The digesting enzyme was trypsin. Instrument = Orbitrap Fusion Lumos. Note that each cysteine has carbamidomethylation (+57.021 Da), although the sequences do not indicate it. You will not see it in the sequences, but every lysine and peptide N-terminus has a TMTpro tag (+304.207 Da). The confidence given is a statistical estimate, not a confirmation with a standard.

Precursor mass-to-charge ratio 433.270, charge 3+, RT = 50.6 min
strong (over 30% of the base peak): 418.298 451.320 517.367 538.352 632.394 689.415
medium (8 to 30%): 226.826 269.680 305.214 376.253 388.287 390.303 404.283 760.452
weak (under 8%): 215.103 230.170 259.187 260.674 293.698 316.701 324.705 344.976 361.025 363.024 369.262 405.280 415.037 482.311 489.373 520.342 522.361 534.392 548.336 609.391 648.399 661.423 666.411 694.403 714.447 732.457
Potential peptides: {"LVDGASK": 0.99}
Formula: C45[13C]14H102N10[15N]4O17
Calculated mass: 1296.7898 Da
Bonds covered: 6 of 6
Peak assignments:
b1 418.298
y1 451.320
b4 689.415
y2 538.352
b2 517.367
b3 632.394
whole tag 305.214
a1 390.303
y2++ 269.680
b5 760.452
a5 732.457
y2-H2O 520.342
internal-VD 215.103
a4 661.423
y2-H2O++ 260.674
a2 489.373
y4-H2O 648.399
y4 666.411
y4-H2O++ 324.705
y3 609.391